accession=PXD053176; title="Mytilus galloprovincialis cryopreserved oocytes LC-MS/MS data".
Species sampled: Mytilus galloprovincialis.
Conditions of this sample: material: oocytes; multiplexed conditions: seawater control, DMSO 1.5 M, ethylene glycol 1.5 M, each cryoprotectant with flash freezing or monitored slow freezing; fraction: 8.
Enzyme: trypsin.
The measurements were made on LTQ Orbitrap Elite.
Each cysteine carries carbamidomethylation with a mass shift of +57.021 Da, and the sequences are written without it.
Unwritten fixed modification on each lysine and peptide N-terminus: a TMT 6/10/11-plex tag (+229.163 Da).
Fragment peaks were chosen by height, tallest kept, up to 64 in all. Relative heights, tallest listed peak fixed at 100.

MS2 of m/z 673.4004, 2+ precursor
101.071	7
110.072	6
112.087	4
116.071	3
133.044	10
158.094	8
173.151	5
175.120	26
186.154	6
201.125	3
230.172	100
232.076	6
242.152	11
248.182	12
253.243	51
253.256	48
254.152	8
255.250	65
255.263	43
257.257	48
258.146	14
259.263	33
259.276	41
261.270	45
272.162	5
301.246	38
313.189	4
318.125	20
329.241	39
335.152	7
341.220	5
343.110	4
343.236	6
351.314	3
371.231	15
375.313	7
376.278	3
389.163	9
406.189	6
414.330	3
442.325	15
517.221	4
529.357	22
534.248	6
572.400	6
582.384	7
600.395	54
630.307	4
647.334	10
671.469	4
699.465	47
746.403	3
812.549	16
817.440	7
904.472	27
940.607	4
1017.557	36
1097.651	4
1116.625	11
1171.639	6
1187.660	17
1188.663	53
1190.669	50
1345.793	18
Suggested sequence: VISAVLQACR
Estimated confidence: 99%
Runners-up: nothing close
PTMs: only the fixed ones | Formula: C55[13C]4H105N16[15N]O16S | Mass error: +8.3 ppm | Intensity explained: 51% | Bonds covered: 9 of 9 | Source protein: Cytochrome c oxidase subunit 5A, mitochondrial (MGAL_10B070597, A0A8B6C1B9) | Residues: 145-154 | Precursor neutral mass: 1344.786 Da | Stretches of unproven order: none
Annotation:
101.071  Q immonium
112.087  R-NH3 immonium
133.044  C(cam) immonium
158.094  y1-NH3
175.120  y1
230.172  intact tag
254.152  int(ISA-H2O)
258.146  int(SAV)
272.162  int(ISA)
301.246  a1
313.189  int(LQA)
318.125  y2-NH3
329.241  b1
335.152  y2
341.220  int(VLQ)
371.231  int(ISAV)
389.163  y3-NH3
406.189  y3
414.330  a2
442.325  b2
517.221  y4-NH3
529.357  b3
534.248  y4
572.400  a4
582.384  b4-H2O
600.395  b4
630.307  y5-NH3
647.334  y5
671.469  a5
699.465  b5
746.403  y6
812.549  b6
817.440  y7
904.472  y8
940.607  b7
1017.557  y9
1345.793  precursor